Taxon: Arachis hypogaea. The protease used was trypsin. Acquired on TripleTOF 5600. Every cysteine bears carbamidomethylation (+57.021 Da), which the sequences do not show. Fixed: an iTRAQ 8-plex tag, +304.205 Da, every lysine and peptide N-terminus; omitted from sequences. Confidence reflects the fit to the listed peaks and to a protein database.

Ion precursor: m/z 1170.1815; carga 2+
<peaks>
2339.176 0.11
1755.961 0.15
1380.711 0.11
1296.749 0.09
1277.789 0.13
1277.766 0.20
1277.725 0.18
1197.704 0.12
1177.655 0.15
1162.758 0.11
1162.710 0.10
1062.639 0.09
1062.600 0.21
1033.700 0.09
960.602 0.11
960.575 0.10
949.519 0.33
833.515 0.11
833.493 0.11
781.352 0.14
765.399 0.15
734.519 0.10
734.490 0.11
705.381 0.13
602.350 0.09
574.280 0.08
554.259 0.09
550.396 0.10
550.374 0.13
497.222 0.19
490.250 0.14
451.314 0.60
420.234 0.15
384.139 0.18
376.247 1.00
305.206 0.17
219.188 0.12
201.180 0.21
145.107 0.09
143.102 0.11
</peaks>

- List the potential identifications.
  1. APEYLALN[Deamidated]ESVIALVK	0.99

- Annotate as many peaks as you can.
    376.247 b1
  451.314 y1
  550.396 y2
  602.350 b3
  734.519 y4
  765.399 b4
  949.519 b6
  1033.700 y7
  1062.600 b7
  1162.758 y8
  1177.655 b8
  1277.766 y9

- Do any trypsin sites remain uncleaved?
  Zero.

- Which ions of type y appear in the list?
  y1, y2, y4, y7, y8 and y9.

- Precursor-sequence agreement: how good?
  Compared with the calculated m/z (1170.1877), the error amounts to -5.3 ppm.

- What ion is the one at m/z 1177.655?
  The identity of the m/z 1177.655 peak is b8: the first 8 residues (APEYLALN), charge 1+.